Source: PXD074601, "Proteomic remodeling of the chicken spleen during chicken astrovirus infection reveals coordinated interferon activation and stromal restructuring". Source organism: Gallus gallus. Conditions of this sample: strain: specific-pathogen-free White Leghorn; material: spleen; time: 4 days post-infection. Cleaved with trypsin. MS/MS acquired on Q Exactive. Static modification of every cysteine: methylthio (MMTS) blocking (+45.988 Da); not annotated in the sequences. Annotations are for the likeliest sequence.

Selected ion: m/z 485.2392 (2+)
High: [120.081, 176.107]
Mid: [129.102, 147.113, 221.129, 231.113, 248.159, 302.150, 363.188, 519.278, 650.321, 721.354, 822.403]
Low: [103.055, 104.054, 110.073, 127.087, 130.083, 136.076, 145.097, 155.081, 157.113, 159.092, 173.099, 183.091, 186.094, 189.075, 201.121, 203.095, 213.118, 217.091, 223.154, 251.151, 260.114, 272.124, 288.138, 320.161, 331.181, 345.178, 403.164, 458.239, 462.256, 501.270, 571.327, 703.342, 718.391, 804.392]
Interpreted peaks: 147.113 [y1], 248.159 [y2], 363.188 [y3], 462.256 [y4], 519.278 [y5], 650.321 [y6], 721.354 [y7], 822.403 [y8], 320.161 [b3], 129.102 [y1-H2O], 345.178 [y3-H2O], 501.270 [y5-H2O], 703.342 [y7-H2O], 804.392 [y8-H2O], 231.113 [b2-H2O], 302.150 [b3-H2O], 221.129 [a2], 272.124 [internal-GVD], 288.138 [internal-MGV], 403.164 [internal-MGVD], 104.054 [imm. M], 120.081 [imm. F]
Rank 1: FTAMGVDTK
P(correct): 99%
Modified residues: none | Molecular formula: C42H68N10O14S | Monoisotopic mass: 968.4637 Da | Share of listed intensity explained: 72% | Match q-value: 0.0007 | Protein: Albumin (ALB, P19121) | Position in protein: 516-524 | Organism: Gallus gallus | Precursor neutral mass: 968.464 Da | Specificity: one end was not made by the enzyme